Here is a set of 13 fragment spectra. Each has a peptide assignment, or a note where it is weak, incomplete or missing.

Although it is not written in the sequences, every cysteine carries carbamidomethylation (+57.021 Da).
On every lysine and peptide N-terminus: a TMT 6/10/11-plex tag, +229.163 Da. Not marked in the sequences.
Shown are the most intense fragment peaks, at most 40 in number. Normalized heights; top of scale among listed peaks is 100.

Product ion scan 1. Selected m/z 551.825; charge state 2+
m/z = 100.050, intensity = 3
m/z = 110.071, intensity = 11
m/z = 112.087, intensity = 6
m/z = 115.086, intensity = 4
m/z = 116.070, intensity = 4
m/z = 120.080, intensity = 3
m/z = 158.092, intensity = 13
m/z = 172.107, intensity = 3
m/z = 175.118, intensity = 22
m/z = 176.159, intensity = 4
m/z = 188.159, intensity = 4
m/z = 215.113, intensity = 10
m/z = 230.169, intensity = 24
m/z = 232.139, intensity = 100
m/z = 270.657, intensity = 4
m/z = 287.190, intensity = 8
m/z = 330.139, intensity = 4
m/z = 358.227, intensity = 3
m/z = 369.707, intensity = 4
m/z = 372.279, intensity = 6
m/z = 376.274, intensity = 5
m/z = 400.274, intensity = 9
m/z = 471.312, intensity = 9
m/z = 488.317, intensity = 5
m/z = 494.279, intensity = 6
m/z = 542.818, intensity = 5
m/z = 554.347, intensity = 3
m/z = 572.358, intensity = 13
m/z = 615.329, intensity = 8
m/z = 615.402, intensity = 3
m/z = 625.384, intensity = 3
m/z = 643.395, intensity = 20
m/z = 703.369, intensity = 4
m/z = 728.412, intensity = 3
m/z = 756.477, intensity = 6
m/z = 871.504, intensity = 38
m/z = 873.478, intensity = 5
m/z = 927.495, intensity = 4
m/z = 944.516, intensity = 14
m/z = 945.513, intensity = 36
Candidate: GAAADLLSR, low or QEQIVTR, very low
Different peptides fit this precursor.
Identified fragments for the first candidate:
y1: 175.118
y4: 488.317
b1: 287.190
b2: 358.227
b5: 615.329
b6: 728.412
y1-NH3: 158.092
precursor-H2O²⁺: 542.818
immonium R-NH3: 112.087
intact tag: 230.169

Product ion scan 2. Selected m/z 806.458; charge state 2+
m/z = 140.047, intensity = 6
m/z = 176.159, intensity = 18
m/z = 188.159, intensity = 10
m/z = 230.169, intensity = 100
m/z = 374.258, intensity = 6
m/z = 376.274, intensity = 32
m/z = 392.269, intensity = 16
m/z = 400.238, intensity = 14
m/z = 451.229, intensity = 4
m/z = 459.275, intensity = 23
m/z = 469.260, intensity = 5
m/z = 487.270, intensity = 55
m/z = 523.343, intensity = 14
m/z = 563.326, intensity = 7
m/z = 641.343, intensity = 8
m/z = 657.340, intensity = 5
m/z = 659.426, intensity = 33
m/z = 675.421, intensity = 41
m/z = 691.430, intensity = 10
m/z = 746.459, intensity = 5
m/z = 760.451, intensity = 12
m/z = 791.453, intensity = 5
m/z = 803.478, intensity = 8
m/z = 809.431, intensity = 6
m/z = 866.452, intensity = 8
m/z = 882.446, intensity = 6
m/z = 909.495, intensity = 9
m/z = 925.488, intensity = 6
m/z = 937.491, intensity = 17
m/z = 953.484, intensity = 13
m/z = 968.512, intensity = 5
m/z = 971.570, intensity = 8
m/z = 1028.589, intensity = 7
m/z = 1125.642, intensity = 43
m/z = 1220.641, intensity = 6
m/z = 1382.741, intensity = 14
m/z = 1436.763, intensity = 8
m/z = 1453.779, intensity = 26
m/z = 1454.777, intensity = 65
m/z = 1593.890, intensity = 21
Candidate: unknown

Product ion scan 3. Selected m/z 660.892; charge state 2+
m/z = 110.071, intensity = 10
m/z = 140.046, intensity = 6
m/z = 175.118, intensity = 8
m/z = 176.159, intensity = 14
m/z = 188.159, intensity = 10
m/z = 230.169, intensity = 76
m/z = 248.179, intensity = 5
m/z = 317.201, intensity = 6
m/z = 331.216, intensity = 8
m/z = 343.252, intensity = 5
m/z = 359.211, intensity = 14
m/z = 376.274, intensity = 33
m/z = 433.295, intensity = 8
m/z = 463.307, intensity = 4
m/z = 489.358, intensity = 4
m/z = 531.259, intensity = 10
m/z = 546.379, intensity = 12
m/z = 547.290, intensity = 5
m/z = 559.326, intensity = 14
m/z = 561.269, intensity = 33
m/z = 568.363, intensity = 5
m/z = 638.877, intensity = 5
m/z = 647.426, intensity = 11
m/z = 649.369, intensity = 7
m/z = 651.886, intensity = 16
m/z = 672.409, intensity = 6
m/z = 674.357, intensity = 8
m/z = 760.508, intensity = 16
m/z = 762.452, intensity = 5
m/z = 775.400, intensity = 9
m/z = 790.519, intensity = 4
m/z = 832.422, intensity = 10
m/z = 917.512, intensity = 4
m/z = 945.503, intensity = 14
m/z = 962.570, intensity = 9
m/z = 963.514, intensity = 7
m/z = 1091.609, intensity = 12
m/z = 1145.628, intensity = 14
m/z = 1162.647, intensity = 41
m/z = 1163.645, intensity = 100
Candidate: ESDLTGLK, high
Formula: C52[13C]8H103N11[15N]2O19
Cleavages seen: 6 of 7
From protein: MIF4G domain-containing protein (NEMVEDRAFT_v1g242776, A7S4D1)
Taxon: Nematostella vectensis
Identified fragments:
y1: 376.274
y2: 489.358
y3: 546.379
y4: 647.426
y5: 760.508
y7: 962.570
b1: 359.211
b3: 561.269
b4: 674.357
b5: 775.400
b6: 832.422
b7: 945.503
a1: 331.216
a7: 917.512
precursor-H2O²⁺: 651.886
intact tag: 230.169

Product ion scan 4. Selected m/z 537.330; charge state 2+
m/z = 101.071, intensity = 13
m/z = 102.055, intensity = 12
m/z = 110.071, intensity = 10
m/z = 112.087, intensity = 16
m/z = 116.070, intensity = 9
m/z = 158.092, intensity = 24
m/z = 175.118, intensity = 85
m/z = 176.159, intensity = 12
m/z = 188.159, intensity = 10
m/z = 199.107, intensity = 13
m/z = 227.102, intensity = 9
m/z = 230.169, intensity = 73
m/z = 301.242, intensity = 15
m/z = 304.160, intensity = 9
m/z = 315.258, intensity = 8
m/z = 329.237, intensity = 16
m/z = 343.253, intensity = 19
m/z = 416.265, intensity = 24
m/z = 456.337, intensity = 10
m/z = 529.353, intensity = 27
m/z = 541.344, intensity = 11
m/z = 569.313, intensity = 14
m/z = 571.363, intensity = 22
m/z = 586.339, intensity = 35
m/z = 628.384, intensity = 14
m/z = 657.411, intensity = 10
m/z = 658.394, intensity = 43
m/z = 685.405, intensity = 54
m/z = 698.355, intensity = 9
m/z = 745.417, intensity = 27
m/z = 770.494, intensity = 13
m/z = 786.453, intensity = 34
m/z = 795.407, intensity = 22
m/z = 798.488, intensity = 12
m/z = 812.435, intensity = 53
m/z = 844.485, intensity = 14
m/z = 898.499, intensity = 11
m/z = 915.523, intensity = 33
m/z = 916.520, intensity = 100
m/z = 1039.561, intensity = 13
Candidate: VSIEQLR, moderate
Identified fragments:
y1: 175.118
y6: 745.417
b1: 329.237
b2: 416.265
b3: 529.353
b4: 658.394
b5: 786.453
y1-NH3: 158.092
a1: 301.242
immonium Q: 101.071
immonium E: 102.055
immonium R-NH3: 112.087
intact tag: 230.169

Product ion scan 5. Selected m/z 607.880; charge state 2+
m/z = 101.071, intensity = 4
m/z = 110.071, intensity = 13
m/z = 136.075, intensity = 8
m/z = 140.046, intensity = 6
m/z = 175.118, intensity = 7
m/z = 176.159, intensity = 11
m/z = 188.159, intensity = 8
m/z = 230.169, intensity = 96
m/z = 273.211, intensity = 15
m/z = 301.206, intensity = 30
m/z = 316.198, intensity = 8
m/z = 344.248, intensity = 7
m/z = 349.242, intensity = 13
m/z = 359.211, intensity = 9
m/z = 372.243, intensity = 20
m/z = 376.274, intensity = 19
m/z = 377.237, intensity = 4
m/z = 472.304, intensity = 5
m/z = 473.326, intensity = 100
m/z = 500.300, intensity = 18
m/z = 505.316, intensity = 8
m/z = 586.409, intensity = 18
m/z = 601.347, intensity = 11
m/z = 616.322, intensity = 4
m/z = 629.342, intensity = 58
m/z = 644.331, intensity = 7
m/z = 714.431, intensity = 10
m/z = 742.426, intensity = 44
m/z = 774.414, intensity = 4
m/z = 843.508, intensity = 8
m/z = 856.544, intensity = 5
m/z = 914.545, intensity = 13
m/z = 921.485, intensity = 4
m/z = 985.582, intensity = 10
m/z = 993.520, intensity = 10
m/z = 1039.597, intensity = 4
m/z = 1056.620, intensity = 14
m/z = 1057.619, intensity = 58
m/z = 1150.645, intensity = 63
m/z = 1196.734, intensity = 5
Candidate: AAQELPK, high
Formula: C49[13C]8H97N11[15N]2O15
Cleavages seen: 6 of 6
From protein: LicD/FKTN/FKRP nucleotidyltransferase domain-containing protein (NEMVEDRAFT_v1g202976, A7RW07)
Taxon: Nematostella vectensis
Identified fragments:
y1: 376.274
y2: 473.326
y3: 586.409
y5: 843.508
y6: 914.545
b1: 301.206
b2: 372.243
b3: 500.300
b4: 629.342
b5: 742.426
a1: 273.211
a2: 344.248
a3: 472.304
a4: 601.347
a5: 714.431
immonium Q: 101.071
intact tag: 230.169

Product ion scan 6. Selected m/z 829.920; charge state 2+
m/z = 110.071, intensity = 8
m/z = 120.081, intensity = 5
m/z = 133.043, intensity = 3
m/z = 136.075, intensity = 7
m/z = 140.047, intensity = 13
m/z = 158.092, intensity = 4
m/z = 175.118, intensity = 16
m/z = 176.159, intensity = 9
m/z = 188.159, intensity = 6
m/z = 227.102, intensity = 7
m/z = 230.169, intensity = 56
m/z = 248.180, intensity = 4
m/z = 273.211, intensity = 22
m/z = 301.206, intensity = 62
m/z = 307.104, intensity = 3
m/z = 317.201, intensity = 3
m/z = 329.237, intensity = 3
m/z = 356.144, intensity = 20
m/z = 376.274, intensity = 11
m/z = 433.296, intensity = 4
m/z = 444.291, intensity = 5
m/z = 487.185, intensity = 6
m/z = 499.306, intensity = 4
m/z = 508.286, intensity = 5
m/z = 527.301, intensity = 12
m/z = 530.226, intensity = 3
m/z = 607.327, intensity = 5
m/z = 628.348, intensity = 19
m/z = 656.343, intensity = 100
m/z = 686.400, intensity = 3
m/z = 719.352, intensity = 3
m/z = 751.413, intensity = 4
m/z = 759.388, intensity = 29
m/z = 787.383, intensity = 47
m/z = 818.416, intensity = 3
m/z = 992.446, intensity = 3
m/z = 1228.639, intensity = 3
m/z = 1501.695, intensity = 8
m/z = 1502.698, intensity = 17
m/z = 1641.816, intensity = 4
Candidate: GGNSSSVFGEYGLR, moderate
Identified fragments:
y1: 175.118
y4: 508.286
b6: 719.352
b7: 818.416
y1-NH3: 158.092
immonium F: 120.081
immonium Y: 136.075
intact tag: 230.169

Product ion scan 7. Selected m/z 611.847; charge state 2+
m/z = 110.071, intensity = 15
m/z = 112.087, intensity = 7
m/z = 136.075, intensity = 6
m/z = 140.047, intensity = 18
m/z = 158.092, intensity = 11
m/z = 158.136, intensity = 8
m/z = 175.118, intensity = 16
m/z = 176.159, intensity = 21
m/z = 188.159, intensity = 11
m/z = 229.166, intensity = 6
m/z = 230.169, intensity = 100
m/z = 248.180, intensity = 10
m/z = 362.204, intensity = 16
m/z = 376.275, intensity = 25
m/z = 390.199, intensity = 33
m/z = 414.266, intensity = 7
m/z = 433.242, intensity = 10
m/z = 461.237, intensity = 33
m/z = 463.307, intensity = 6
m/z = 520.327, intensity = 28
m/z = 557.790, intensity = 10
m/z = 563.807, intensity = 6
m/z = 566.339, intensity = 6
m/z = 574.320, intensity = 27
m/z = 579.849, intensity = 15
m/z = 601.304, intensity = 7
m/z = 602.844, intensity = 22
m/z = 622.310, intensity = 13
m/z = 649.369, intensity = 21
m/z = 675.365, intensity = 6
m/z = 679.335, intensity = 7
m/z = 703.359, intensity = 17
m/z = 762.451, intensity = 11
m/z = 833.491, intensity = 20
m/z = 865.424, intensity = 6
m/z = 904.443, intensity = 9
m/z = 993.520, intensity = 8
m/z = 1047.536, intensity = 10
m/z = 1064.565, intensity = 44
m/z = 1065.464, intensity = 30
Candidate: not identified

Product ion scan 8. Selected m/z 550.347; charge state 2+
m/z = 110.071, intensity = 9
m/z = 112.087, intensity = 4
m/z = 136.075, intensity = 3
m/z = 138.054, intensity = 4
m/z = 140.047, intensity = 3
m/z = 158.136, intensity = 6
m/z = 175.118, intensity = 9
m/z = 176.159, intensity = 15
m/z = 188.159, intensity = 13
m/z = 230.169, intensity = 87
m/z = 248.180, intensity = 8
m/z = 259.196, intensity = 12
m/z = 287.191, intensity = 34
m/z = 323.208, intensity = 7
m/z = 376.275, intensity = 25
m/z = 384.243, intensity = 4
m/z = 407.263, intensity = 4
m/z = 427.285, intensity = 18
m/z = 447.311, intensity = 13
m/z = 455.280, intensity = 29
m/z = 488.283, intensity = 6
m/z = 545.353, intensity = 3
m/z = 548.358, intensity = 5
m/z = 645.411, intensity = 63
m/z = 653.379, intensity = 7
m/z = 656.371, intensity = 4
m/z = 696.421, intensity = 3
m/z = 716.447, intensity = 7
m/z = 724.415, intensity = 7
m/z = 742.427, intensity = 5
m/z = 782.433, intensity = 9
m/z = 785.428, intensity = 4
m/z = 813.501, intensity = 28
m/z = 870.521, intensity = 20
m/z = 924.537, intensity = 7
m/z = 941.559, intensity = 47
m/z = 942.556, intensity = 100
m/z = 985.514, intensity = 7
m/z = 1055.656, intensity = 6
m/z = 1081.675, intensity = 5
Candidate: GPAPTAK, high
Formula: C44[13C]8H88N10[15N]2O13
Cleavages seen: 6 of 6
From protein: C2 domain-containing protein (NEMVEDRAFT_v1g242832, A7S4P7)
Taxon: Nematostella vectensis
Identified fragments:
y1: 376.275
y2: 447.311
y3: 548.358
y4: 645.411
y4²⁺: 323.208
y5: 716.447
y6: 813.501
b1: 287.191
b2: 384.243
b3: 455.280
b5: 653.379
b6: 724.415
a1: 259.196
a3: 427.285
a6: 696.421
intact tag: 230.169

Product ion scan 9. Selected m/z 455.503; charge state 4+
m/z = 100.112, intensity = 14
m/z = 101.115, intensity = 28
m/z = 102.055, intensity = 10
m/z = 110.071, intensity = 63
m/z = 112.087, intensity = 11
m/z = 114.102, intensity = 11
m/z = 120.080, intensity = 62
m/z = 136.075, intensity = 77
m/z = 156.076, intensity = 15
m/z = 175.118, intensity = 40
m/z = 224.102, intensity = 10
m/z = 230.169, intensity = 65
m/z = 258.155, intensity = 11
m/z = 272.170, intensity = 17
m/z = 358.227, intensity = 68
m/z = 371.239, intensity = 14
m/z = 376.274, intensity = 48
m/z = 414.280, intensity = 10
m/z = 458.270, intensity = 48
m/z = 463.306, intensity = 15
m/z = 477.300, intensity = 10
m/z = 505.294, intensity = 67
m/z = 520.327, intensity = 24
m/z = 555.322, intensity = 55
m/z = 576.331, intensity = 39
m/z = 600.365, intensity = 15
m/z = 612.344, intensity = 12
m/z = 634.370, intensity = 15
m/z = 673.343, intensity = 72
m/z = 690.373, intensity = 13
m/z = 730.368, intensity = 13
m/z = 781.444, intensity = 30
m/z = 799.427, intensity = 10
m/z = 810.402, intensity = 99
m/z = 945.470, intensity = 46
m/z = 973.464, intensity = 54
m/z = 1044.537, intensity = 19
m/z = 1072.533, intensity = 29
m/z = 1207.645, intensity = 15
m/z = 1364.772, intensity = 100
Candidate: RDGDHYVLNGSK, high
Formula: C73[13C]8H129N21[15N]2O24
Cleavages seen: 8 of 11
From protein: Uncharacterized protein (NEMVEDRAFT_v1g154243, A7TC06)
Taxon: Nematostella vectensis
Identified fragments:
y1: 376.274
y2: 463.306
y3: 520.327
y4: 634.370
y7²⁺: 505.294
b4: 673.343
b5: 810.402
b6: 973.464
b7: 1072.533
a6: 945.470
a7: 1044.537
immonium H: 110.071
immonium R-NH3: 112.087
immonium Y: 136.075
intact tag: 230.169

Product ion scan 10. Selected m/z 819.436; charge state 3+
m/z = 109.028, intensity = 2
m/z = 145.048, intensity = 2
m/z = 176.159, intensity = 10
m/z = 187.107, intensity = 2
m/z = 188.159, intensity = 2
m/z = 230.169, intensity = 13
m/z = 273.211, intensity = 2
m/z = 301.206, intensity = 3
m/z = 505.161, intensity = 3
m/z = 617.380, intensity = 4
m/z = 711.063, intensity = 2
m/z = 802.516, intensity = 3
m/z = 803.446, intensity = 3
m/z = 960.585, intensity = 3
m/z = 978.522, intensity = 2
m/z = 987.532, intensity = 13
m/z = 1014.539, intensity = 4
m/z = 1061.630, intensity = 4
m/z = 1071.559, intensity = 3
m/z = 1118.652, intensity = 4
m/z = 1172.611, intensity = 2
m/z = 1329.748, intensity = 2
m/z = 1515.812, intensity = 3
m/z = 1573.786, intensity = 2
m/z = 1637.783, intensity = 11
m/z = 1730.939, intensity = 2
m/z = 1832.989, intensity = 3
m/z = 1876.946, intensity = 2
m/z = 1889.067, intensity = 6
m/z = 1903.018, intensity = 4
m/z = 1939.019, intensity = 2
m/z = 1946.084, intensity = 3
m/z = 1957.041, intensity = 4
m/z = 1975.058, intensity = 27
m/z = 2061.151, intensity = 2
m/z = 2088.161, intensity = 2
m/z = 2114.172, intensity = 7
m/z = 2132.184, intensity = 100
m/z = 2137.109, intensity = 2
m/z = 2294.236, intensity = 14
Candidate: unknown

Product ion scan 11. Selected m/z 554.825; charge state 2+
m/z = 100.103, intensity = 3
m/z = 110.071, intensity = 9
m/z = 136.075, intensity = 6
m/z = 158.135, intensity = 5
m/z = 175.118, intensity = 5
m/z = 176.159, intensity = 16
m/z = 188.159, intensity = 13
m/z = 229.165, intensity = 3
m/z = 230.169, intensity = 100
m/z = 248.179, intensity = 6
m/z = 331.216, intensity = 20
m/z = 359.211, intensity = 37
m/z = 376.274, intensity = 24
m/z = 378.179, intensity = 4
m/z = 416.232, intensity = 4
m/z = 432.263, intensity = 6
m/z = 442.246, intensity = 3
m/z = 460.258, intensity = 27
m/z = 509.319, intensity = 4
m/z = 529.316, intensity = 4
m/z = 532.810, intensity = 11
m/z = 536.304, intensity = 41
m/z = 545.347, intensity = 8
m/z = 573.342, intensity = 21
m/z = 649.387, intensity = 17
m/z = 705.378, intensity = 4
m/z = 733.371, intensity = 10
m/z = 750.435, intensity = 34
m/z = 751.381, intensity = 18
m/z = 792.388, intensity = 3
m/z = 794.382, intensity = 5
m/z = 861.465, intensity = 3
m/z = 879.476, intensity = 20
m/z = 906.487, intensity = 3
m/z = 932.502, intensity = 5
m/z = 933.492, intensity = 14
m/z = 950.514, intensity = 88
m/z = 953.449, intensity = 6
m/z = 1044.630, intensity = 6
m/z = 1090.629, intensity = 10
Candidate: no peptide assigned

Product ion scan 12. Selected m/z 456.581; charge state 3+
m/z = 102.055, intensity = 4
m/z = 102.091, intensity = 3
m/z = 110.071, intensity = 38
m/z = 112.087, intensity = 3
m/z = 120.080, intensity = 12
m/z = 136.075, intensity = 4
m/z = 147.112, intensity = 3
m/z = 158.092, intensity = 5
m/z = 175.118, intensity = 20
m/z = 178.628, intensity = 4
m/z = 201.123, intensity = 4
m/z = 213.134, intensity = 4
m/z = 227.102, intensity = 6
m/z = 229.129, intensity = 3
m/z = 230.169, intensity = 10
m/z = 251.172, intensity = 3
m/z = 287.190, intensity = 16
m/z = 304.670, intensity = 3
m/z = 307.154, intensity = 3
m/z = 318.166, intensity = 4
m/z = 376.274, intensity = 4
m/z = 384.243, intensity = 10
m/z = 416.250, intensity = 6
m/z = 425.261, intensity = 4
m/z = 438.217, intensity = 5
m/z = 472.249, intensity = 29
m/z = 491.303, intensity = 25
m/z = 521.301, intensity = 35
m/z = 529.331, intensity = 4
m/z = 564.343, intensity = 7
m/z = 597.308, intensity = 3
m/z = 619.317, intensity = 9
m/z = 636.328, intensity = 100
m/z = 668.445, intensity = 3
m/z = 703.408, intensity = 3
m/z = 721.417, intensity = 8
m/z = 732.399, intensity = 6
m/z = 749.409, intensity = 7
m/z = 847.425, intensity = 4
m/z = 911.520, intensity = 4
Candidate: GPHDLFPEAR, high
Formula: C59[13C]4H95N16[15N]O17
Cleavages seen: 7 of 9
From protein: ATP-dependent RNA helicase SUV3 DEXQ-box helicase domain-containing protein (NEMVEDRAFT_v1g132312, A7SUI8)
Taxon: Nematostella vectensis
Identified fragments:
y1: 175.118
y4: 472.249
y5: 619.317
y6: 732.399
y7: 847.425
b1: 287.190
b2: 384.243
b3: 521.301
b4: 636.328
b5: 749.409
b9²⁺: 597.308
y1-NH3: 158.092
y2-NH3: 229.129
a5: 721.417
int PE: 227.102
immonium E: 102.055
immonium H: 110.071
immonium R-NH3: 112.087
immonium F: 120.080
intact tag: 230.169

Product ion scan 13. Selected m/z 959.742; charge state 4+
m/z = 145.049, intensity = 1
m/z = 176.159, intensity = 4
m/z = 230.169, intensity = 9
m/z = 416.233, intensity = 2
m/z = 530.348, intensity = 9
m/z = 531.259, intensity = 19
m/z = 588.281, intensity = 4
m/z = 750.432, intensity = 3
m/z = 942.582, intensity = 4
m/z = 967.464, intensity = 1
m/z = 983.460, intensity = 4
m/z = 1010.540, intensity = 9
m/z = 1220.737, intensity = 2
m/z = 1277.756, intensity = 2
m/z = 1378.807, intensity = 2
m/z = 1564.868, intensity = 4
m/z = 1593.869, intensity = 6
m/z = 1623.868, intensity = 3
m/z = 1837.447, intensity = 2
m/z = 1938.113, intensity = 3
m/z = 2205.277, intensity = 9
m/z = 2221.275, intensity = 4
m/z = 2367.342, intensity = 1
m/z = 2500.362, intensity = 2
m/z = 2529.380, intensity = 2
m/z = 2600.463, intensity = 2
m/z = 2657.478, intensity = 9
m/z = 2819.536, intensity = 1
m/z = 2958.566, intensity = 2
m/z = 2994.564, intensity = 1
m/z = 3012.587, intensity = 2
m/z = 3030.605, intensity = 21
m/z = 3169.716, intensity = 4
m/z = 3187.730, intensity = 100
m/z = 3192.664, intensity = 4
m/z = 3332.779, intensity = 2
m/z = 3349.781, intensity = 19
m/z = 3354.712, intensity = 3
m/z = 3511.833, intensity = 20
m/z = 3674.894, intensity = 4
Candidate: unknown

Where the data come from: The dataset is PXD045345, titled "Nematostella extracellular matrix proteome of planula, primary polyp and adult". Source species: Nematostella vectensis. The sample was digested using trypsin. The peptides were measured on Q Exactive.